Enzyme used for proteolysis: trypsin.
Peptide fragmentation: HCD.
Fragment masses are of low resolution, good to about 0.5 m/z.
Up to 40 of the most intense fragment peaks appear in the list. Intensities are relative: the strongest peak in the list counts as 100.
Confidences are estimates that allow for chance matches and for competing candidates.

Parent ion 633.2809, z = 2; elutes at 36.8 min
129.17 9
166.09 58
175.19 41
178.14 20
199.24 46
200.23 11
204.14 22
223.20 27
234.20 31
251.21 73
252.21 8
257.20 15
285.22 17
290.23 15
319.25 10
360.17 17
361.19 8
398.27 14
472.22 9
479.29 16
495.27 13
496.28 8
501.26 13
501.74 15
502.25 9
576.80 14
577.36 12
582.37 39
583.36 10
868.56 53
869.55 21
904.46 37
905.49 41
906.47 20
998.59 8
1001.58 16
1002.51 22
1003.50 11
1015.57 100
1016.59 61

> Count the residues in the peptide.
10 residues long.

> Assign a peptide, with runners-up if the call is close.
IHFGNDYEDR (confident)

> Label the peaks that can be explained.
y8	1015.57
b2	251.21
y8+i	1016.59
y7	868.56
y1	175.19
y4	582.37
a2	223.20
y7+i	869.55
b5²⁺	285.22
y2	290.23
y9²⁺	576.80
b3	398.27
y4+i	583.36

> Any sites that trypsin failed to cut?
Count: 0.

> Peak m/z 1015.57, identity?
Ion y8 is the peak at m/z 1015.57: the last 8 residues (FGNDYEDR), charge 1+.